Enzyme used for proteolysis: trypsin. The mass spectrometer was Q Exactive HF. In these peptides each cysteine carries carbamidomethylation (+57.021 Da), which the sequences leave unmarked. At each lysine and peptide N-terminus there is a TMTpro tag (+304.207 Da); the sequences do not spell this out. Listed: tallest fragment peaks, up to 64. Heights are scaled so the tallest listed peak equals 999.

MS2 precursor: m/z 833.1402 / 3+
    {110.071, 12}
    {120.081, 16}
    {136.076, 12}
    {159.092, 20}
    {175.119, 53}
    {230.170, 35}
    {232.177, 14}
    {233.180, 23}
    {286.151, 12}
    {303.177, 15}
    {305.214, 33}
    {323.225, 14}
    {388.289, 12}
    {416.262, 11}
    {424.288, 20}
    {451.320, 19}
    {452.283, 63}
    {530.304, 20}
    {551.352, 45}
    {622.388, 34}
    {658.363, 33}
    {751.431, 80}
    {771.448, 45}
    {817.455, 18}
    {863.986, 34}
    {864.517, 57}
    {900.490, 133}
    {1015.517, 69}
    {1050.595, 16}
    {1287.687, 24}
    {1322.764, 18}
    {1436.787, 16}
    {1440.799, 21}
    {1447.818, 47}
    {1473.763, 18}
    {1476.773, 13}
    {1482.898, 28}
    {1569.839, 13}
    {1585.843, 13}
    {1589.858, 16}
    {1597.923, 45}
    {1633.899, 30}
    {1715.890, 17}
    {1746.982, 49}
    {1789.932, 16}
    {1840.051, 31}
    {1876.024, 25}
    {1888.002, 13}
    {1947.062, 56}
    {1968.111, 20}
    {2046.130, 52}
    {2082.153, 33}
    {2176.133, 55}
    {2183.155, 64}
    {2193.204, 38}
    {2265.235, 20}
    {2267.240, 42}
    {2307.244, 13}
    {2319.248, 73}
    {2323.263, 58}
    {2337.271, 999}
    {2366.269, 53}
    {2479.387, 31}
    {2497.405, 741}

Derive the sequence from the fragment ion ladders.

At charge 3+, a precursor m/z of 833.1402 gives a neutral mass of 2496.399 Da.

y-ion ladder, read starting at the C-terminus, from H2O plus a proton (19.018):
y1 175.119: +156.101 = R
y2 303.177: +128.058 = Q
y3 416.262: +113.085 = L/I
y4 530.304: +114.042 = N
y5 658.363: +128.059 = Q
y6 771.448: +113.085 = L/I
y7 900.490: +129.042 = E
y8 1015.517: +115.027 = D
y9 1447.818: +432.301 = K(+304.21)
y10 1633.899: +186.081 = W
y11 1746.982: +113.083 = L/I
y12 1876.024: +129.042 = E
y13 1947.062: +71.038 = A
y14 2046.130: +99.068 = V
Delta mass, final y ion to intact peptide (MH+): 451.28 = F with the terminal +304.21

b ions: N-terminus first, starting mass one proton (1.007):
b1 452.283: +451.276 = F with the terminal +304.21
b2 551.352: +99.069 = V
b3 622.388: +71.036 = A
b4 751.431: +129.043 = E
b5 864.517: +113.086 = L/I
b6 1050.595: +186.078 = W
b7 1482.898: +432.303 = K(+304.21)
b8 1597.923: +115.025 = D
b10 1840.051: +242.128 = a gap that may be E + L/I (this step gives no order)
b11 1968.111: +128.060 = Q
b12 2082.153: +114.042 = N
Beyond the last b ion, up to the whole peptide (MH+, less water): 397.24 = a gap, left open

Record: peptide FVAELWKDEIQNIQR, matched; mass 2496.399 Da, calculated. The steps do not tell L from I, so the letters chosen there are not shown by the ladders.

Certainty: 99%
Explained peaks:
immonium F: 120.081
immonium W: 159.092
y1: 175.119
y2-NH3: 286.151
y2: 303.177
whole tag: 305.214
y3: 416.262
a1: 424.288
b1: 452.283
y4: 530.304
b2: 551.352
b3: 622.388
y5: 658.363
b4: 751.431
y6: 771.448
y10 2+: 817.455
b9 2+: 863.986
b5: 864.517
y7: 900.490
y8: 1015.517
b6: 1050.595
y9: 1447.818
b7: 1482.898
b8: 1597.923
y10: 1633.899
y11: 1746.982
b10: 1840.051
y12: 1876.024
y13: 1947.062
b11: 1968.111
y14: 2046.130
b12: 2082.153
p: 2497.405